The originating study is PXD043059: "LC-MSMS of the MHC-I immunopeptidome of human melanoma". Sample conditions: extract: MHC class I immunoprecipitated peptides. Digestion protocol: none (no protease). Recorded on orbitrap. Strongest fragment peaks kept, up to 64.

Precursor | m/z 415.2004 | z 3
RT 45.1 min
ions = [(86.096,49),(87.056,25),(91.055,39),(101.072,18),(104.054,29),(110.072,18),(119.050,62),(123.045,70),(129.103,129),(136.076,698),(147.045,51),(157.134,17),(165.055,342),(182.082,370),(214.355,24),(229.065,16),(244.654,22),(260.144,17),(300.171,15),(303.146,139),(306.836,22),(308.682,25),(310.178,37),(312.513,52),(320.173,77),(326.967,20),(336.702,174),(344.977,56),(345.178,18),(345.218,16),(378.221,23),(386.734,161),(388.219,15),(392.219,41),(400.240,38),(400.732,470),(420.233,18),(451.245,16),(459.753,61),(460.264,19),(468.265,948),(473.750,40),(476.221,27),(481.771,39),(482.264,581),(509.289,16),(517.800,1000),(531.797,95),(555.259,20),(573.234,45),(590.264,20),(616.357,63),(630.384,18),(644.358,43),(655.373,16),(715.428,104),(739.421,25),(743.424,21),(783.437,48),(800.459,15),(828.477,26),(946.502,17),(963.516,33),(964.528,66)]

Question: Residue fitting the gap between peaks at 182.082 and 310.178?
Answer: A difference of 128.096 is observed; it matches lysine (K), residue mass 128.095.

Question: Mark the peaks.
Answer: N immonium 87.056, M immonium 104.054, Y immonium 136.076, y1 182.082, y2 310.178, b3 345.178, b4 476.221, y4 555.259, b5-NH3 573.234, b5 590.264

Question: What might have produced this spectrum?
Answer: KSEMNVNMKY, 99%

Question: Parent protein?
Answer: Hepatocyte growth factor receptor (MET, P08581), residues 32 to 41.

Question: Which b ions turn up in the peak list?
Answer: b3, b4 and b5.

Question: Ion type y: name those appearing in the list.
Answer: y1, y2 and y4.